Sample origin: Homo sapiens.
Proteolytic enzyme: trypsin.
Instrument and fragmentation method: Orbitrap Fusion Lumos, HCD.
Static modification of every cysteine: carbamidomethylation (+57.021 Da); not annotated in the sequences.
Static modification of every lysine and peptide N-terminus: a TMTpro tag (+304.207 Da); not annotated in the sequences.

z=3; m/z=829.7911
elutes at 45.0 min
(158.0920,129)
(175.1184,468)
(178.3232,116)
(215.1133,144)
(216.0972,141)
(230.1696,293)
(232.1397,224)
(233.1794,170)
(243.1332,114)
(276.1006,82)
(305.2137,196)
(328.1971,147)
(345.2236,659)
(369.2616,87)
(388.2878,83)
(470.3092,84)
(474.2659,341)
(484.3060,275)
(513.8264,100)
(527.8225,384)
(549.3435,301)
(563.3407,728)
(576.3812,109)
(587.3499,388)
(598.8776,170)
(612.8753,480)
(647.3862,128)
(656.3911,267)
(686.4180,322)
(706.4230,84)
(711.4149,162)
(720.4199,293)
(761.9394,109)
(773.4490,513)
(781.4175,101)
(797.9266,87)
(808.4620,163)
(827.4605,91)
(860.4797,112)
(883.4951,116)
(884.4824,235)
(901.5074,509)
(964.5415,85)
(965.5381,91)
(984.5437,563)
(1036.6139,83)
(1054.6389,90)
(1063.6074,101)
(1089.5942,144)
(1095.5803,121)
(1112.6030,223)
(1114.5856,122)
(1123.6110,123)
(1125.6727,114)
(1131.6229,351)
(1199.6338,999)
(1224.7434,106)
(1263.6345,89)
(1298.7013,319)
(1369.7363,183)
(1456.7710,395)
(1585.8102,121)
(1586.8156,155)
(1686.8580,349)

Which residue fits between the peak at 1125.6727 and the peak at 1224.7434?
They sit 99.0707 apart, and that matches valine (V) (residue mass 99.0684).

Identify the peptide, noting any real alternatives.
KTESAVSQM(+15.99)QSVIELGR - 99%

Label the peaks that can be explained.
{"1199.6338": "y(11)-CH4SO+", "563.3407": "b(5)++", "345.2236": "y(3)+", "984.5437": "y(9)-CH4SO+", "773.4490": "y(7)+", "901.5074": "y(8)+", "612.8753": "b(6)++", "175.1184": "y(1)+", "1456.7710": "y(14)-CH4SO+", "587.3499": "y(5)+", "527.8225": "b(4)++", "1686.8580": "y(16)-CH4SO+", "474.2659": "y(4)+", "686.4180": "y(6)+", "1298.7013": "y(12)-CH4SO+", "720.4199": "b(8)++", "484.3060": "b(3)++", "656.3911": "b(7)++", "884.4824": "y(8)-NH3+", "232.1397": "y(2)+", "1112.6030": "y(10)-CH4SO+", "305.2137": "whole tag", "1369.7363": "y(13)-CH4SO+", "808.4620": "precursor-CH4SO+++", "711.4149": "b(8)-H2O++", "1586.8156": "y(15)-CH4SO+ M+1", "328.1971": "y(3)-NH3+", "215.1133": "y(2)-NH3+", "216.0972": "internal SQ", "158.0920": "y(1)-NH3+", "647.3862": "b(7)-H2O++", "1585.8102": "y(15)-CH4SO+", "883.4951": "y(8)-H2O+", "243.1332": "internal IE", "1125.6727": "b(5)+", "1224.7434": "b(6)+", "1054.6389": "b(4)+", "1263.6345": "y(11)+", "369.2616": "b(1)++", "276.1006": "internal QM(+15.99)"}

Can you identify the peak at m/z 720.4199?
m/z 720.4199 corresponds to b(8)++, i.e. the first 8 residues (KTESAVSQ), charge 2+.

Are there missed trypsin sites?
Total missed: 1 (after K1).

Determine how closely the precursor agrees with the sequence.
Computed m/z 829.7959, giving -5.8 ppm error.